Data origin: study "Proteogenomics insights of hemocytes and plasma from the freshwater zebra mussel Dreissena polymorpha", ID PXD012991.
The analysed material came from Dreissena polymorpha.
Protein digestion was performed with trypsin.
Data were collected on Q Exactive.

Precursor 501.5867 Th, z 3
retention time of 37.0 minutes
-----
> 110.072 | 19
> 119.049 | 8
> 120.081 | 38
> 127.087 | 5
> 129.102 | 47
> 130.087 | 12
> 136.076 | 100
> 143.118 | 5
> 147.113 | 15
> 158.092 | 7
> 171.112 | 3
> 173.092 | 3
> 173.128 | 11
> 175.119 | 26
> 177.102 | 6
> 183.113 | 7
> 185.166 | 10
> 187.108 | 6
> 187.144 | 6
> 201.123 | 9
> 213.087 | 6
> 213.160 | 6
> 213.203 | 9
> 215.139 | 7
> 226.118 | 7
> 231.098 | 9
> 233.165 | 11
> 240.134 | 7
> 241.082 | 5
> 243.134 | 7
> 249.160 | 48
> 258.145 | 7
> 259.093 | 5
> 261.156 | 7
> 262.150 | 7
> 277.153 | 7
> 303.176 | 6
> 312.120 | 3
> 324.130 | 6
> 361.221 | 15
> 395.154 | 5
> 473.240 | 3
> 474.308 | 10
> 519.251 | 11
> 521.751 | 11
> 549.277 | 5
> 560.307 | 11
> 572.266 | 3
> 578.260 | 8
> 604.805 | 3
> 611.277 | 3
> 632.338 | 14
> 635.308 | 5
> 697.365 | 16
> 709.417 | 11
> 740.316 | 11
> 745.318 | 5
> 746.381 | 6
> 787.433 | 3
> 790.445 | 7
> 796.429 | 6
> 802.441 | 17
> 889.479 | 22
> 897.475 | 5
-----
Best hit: YIEEATVHADLNK 99%
PTMs: none; Formula: C66H103N17O23; Calculated monoisotopic mass: 1501.7413 Da; Precursor mass error: -2.0 ppm; Share of listed intensity explained: 42%; Cleavages seen: 8 of 12; Organism: Dreissena polymorpha; Order taken from the database: Y1-I2, E4-A5, A9-L11
Ion assignments: 110.072 (imm H); 129.102 (y1-H2O); 130.087 (y1-NH3); 136.076 (imm Y); 147.113 (y1); 249.160 (a2); 261.156 (y2); 277.153 (b2); 324.130 (int HAD); 549.277 (y10(2+)); 560.307 (y5); 604.805 (y11-H2O(2+)); 697.365 (y6); 796.429 (y7); 897.475 (y8)